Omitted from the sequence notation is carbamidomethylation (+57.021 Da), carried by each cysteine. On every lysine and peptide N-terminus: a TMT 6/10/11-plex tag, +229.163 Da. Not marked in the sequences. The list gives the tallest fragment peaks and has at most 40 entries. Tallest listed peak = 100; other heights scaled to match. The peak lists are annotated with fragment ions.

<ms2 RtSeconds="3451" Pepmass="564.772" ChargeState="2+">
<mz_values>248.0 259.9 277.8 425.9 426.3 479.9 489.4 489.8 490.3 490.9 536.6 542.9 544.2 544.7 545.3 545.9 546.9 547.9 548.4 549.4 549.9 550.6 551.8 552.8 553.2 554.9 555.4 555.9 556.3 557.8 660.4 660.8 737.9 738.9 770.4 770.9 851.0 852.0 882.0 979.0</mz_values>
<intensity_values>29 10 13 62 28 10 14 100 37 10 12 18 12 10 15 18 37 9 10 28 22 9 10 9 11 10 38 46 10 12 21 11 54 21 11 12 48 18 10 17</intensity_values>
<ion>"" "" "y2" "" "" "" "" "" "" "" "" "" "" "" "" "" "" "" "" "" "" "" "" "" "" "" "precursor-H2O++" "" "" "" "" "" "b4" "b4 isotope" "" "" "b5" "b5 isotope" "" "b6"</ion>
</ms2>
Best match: YCGQLQM
Posterior probability: 0.90
Elemental formula: C45[13C]4H78N11[15N]O14S2 | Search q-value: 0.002 | From protein: Keratin, type I cytoskeletal 9 (KRT9, P35527) | Species: Homo sapiens | Observed mass: 1127.529 Da | Termini: one end was not made by the enzyme

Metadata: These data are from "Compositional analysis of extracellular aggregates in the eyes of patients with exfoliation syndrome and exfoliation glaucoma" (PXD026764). Source species: Homo sapiens. Recorded for this sample: material: lens capsule; fraction: 21% acetonitrile elution step. Digestion of the proteins employed trypsin. Acquired on Orbitrap Fusion with CID. Fragments were measured at unit resolution, so match them within 0.5 m/z.